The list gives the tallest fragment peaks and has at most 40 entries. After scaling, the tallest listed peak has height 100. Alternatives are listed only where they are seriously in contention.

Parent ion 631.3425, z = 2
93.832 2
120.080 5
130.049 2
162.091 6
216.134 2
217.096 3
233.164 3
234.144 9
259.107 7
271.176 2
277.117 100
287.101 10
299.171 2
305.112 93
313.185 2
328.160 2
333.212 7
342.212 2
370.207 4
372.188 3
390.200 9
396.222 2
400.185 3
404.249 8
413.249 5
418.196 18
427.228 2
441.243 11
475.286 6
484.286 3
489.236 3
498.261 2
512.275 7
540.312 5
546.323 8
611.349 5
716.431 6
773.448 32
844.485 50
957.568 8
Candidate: (ac)-DFLAGGIAAAVSK
Chance of being right: 80%
Competing matches: something else [20%]
Fragment ions: 120.080 Imm-F | 130.049 a1 | 216.134 y2-H2O | 234.144 y2 | 277.117 a2 | 287.101 b2-H2O | 299.171 internal-LAGG | 305.112 b2 | 313.185 internal-GIAA | 333.212 y3 | 390.200 a3 | 400.185 b3-H2O | 404.249 y4 | 418.196 b3 | 475.286 y5 | 489.236 b4 | 546.323 y6 | 716.431 y8 | 773.448 y9 | 844.485 y10 | 957.568 y11

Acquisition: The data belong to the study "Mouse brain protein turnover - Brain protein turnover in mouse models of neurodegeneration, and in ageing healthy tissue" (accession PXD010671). The origin of the sample is Mus musculus. Sample conditions: medium: heavy lysine (13C6-lysine) diet. Proteolytic enzyme: trypsin. Fragment spectra were generated by HCD and measured on Q Exactive.